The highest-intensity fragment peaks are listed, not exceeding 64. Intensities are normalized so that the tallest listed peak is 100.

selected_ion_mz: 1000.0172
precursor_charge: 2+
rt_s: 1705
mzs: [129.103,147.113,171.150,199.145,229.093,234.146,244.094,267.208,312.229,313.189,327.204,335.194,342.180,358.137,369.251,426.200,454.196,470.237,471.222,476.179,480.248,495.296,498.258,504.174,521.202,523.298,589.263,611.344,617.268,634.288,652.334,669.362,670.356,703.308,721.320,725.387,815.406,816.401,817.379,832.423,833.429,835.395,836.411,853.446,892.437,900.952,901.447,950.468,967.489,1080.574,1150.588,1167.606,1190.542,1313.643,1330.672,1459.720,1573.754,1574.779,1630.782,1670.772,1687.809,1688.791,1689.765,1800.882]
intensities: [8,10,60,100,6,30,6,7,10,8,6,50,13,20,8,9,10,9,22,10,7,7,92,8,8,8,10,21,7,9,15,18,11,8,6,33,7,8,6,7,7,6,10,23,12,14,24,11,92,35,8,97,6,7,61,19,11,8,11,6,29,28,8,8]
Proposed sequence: VVIGGNEYSINQNIYTSK, probability 0.99
Modifications: none
Molecular formula: C88H139N23O30
Precursor error: +7.0 ppm
Cleavages seen: 16 of 17
Protein: Hemolysin-type calcium-binding repeat protein (DVU_1012, Q72DB7)
Location: 1038-1055
Residues the ladder does not order: none
Peak identities: y1-H2O = 129.103, y1 = 147.113, a2 = 171.150, b2 = 199.145, int(GGN) = 229.093, y2 = 234.146, int(NE) = 244.094, b3 = 312.229, int(VIGG) = 327.204, y3 = 335.194, int(IGGN) = 342.180, int(GGNE) = 358.137, b4 = 369.251, int(INQN) = 470.237, y4-H2O = 480.248, y4 = 498.258, y5 = 611.344, b7-NH3 = 652.334, b7 = 669.362, y6 = 725.387, b8 = 832.423, b8 13C = 833.429, y15-H2O++ = 835.395, y7 = 853.446, y16-NH3++ = 892.437, y16++ = 900.952, b9-H2O = 901.447, y8 = 967.489, y9 = 1080.574, y10-NH3 = 1150.588, y10 = 1167.606, y11-NH3 = 1313.643, y11 = 1330.672, y12 = 1459.720, y13 = 1573.754, y14 = 1630.782, y15-NH3 = 1670.772, y15 = 1687.809, y16 = 1800.882

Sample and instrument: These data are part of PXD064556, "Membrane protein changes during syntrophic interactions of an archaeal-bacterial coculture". Species in the dataset: Nitratidesulfovibrio vulgaris str. Hildenborough and Methanococcus maripaludis S2. The sample: material: whole cells; medium: CCMA medium, anaerobic, 37 °C; time: stationary phase. Proteins were cut into peptides with trypsin. Recorded with HCD fragmentation (instrument: Orbitrap Exploris 480).